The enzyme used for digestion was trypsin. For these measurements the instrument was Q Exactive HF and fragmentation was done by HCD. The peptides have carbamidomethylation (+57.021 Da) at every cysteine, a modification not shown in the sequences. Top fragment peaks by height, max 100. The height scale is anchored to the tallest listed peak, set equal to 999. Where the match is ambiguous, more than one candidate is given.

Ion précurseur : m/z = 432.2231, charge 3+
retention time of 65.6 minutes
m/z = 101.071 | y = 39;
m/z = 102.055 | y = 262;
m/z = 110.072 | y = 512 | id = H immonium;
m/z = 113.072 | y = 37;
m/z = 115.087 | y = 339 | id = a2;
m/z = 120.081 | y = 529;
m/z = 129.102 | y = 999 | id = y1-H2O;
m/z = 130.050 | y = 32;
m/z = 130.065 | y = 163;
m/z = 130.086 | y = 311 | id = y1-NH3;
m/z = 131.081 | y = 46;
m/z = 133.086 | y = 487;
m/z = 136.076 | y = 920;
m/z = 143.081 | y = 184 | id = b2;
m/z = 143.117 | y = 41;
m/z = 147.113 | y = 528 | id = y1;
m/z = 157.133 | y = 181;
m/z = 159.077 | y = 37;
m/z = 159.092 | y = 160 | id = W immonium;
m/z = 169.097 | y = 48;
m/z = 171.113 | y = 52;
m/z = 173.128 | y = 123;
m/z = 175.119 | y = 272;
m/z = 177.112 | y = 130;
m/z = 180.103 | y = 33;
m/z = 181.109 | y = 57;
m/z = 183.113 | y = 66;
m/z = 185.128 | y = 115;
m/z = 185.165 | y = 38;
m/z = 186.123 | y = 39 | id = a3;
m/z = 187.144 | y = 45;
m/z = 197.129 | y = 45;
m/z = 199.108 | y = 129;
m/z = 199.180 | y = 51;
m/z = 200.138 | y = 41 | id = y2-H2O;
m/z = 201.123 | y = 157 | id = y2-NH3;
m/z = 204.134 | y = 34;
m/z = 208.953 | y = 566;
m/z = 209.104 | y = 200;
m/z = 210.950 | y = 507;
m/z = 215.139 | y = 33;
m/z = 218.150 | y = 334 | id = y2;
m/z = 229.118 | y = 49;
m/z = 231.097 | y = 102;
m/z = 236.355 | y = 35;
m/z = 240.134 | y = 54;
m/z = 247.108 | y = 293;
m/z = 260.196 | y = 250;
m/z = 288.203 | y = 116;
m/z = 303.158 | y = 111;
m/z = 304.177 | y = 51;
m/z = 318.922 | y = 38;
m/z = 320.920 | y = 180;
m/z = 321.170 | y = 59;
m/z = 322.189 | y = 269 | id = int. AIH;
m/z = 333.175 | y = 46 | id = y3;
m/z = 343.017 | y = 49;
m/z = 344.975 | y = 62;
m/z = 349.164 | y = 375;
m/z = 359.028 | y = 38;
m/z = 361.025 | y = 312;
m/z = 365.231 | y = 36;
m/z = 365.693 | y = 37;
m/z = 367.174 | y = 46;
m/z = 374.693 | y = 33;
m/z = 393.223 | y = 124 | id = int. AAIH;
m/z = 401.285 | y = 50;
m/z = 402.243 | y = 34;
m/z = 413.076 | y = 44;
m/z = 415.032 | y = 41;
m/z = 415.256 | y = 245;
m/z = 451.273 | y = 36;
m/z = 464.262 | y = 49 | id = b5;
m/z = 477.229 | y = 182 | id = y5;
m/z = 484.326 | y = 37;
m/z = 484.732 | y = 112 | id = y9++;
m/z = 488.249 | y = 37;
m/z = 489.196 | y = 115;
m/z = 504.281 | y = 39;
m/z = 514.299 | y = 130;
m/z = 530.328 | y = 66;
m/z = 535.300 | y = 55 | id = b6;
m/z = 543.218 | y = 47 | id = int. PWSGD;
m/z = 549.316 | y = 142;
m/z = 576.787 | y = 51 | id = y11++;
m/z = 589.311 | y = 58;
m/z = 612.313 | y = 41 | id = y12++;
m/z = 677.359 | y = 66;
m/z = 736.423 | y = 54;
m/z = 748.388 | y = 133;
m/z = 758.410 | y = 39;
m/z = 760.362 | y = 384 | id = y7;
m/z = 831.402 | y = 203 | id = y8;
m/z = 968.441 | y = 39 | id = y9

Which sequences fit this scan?
AAAIHAPWSGDAK
Conf.: 0.99
Alternatives: none in contention

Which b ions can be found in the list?
b2, b5 and b6.

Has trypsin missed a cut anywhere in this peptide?
None present.